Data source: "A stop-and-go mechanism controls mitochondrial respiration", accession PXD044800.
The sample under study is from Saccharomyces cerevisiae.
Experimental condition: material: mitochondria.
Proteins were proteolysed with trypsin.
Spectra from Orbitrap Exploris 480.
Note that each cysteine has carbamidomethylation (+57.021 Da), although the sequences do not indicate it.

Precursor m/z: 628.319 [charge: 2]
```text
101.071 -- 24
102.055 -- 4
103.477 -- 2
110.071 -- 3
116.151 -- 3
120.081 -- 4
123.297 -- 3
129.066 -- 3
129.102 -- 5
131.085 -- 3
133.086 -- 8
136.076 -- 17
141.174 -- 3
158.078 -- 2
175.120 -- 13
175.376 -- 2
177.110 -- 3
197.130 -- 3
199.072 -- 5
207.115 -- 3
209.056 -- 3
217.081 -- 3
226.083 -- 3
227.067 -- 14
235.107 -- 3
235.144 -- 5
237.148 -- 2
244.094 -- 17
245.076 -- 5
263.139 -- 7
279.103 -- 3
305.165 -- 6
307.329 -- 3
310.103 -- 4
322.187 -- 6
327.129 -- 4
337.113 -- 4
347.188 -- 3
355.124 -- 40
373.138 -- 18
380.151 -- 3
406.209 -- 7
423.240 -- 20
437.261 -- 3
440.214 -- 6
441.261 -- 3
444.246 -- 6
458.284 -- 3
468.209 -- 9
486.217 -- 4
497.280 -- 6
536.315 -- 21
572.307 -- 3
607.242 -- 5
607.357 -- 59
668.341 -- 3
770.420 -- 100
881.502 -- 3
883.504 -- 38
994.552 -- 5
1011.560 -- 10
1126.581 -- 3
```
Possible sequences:
1) EDQLYAITFR (confidence 99%)
Modifications: none | Intensity explained: 78% | Protein: Cytochrome b-c1 complex subunit 2, mitochondrial (QCR2, P07257) | Residues: 143-152 | Protein's organism: Saccharomyces cerevisiae | Neutral mass: 1254.623 Da | Residues the ladder does not order: none
Fragment matches:
| m/z | ion |
|---|---|
| 175.120 | y1 |
| 322.187 | y2 |
| 423.240 | y3 |
| 536.315 | y4 |
| 607.357 | y5 |
| 770.420 | y6 |
| 883.504 | y7 |
| 1011.560 | y8 |
| 1126.581 | y9 |
| 245.076 | b2 |
| 373.138 | b3 |
| 486.217 | b4 |
| 305.165 | y2-NH3 |
| 406.209 | y3-NH3 |
| 994.552 | y8-NH3 |
| 497.280 | y8-H2O 2+ |
| 227.067 | b2-H2O |
| 355.124 | b3-H2O |
| 468.209 | b4-H2O |
| 102.055 | a1 |
| 217.081 | a2 |
| 207.115 | YA-CO internal |
| 235.107 | YA internal |
| 244.094 | DQ internal |
| 101.071 | Imm-Q |
| 120.081 | Imm-F |
| 136.076 | Imm-Y |